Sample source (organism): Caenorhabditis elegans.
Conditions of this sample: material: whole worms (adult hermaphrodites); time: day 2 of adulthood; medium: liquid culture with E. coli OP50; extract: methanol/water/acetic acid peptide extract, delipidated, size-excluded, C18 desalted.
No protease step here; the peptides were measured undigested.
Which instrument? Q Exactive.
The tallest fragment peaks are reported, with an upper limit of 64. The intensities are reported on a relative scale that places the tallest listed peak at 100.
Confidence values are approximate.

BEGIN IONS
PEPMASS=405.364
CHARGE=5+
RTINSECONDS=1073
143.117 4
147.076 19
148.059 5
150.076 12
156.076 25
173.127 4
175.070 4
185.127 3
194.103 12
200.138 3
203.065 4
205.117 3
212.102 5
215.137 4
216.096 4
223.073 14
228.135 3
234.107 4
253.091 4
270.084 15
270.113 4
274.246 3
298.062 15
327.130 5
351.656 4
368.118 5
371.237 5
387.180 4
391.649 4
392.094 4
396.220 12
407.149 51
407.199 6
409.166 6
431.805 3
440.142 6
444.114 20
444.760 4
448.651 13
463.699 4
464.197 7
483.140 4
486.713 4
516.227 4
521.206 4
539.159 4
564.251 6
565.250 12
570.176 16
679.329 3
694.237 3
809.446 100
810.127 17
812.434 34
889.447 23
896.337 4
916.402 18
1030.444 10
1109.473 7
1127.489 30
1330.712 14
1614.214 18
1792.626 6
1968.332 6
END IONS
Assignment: SDDHDPNDPNVDHTGHNH (0.99)
PTMs: none
Formula: C80H111N29O34
Theoretical neutral mass: 2021.7848 Da
Explained intensity: 27%
Cleavages seen: 11 of 17
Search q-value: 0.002
From protein: Filaggrin-like (CELE_F40F8.5, H2L2A2)
Order not shown by the fragments: S1-D2, D3-D5, P6-D8, G15-H16
Explained peaks:
156.076,y1+
270.113,y2+
464.197,y4+
565.250,y5+
351.656,y6++
409.166,y7++
916.402,y8+
1030.444,y9+
1127.489,y10+
564.251,y10++
203.065,b2+
570.176,b5+
448.651,b8++
253.091,y2-NH3+
1109.473,y10-H2O+
440.142,b8-NH3++
175.070,a2+
327.130,DPN internal
368.118,DDH internal